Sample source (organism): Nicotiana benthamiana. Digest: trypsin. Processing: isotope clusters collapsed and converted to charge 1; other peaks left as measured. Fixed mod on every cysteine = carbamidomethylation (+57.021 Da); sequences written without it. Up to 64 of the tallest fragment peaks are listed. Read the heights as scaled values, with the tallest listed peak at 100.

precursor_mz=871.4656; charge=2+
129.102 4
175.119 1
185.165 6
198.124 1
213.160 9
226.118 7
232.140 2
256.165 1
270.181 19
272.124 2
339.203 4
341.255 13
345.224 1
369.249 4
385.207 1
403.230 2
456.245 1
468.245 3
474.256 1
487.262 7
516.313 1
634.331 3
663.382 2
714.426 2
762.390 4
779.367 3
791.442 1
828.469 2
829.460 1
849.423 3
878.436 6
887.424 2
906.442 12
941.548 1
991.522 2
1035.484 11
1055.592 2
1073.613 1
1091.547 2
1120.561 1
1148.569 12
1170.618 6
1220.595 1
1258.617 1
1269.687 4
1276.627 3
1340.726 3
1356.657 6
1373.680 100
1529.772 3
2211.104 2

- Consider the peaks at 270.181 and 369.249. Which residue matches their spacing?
  Delta = 99.068; match: valine (V) (residue mass 99.068).

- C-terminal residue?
  That is arginine (R).

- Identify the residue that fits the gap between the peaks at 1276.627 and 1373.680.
  It works out to 97.053, which fits proline (P) (residue mass 97.053).

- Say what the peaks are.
  175.119 y_1 +R; 487.262 y_4 +PNT; 634.331 y_5 +F; 762.390 y_7 +GA; 849.423 y_8 +S; 906.442 y_9 +G; 1035.484 y_10 +E; 1148.569 y_11 +L; 1276.627 y_12 +Q; 1373.680 y_13 +P; 1529.772 y_15 +GV; 213.160 b_2 +LV; 270.181 b_3 +G; 369.249 b_4 +V; 1258.617 y_12-18; 1356.657 y_13-17; 185.165 a_2; 341.255 a_4; 198.124 internal PQ-28; 226.118 internal PQ; 256.165 internal VGV; 339.203 internal PQL; 468.245 internal PQLE

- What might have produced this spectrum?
  - LVGVPQLEGSGAFPNTR 99%

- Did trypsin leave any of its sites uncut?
  No, none.

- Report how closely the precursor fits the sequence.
  The theoretical value, m/z 871.4652, yields a relative error of +0.4 ppm.

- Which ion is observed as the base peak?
  The signal at m/z 1373.680 corresponds to y_13, namely the last 13 residues (PQLEGSGAFPNTR), charge 1+.

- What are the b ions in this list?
  b2, b3 and b4.